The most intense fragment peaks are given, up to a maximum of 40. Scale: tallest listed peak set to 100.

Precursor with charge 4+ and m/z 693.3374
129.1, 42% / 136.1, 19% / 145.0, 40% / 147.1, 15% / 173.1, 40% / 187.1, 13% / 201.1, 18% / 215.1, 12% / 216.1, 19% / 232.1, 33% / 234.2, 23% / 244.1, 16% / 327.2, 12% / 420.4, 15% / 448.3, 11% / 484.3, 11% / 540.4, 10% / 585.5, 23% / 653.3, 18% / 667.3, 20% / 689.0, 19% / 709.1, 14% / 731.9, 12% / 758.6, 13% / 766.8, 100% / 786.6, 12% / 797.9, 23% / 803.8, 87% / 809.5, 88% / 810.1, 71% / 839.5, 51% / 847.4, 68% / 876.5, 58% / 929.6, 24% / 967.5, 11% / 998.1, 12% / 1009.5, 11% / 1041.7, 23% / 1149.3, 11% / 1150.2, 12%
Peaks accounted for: {"y1-H2O": 129.1, "b2": 145.0, "y1": 147.1, "b4^2": 173.1, "y2-H2O": 216.1, "b3": 232.1, "y2": 234.2, "b4-H2O": 327.2, "y7^2": 420.4, "y4": 448.3, "y8^2": 484.3, "y10^2": 585.5, "y20^3": 766.8, "y21^3": 809.5, "y7": 839.5, "y22^3": 847.4, "y23^3": 876.5, "y16^2": 929.6, "y8": 967.5, "y17^2": 998.1, "b10-NH3": 1009.5, "y18^2": 1041.7, "y20^2": 1149.3}
Rank 1: SGSLESQSHLLSEMDSDKPFFTLSK, probability 0.99
Modified residues: none | Formula: C120H188N30O43S | Share of listed intensity explained: 66% | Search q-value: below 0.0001 | Protein match: FERM domain-containing protein 4B (Frmd4b, Q920B0) | Organism: Mus musculus | Residues whose order the peaks leave open: S1-G2, S6-Q7, L10-D15, S16-D17, P19-F21, T22-L23

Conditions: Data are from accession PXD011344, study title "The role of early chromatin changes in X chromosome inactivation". The sample analysed here came from Mus musculus. Digested with trypsin. The spectra come from Orbitrap Fusion, and fragmentation was by HCD. Fragment tolerance: 0.5 m/z.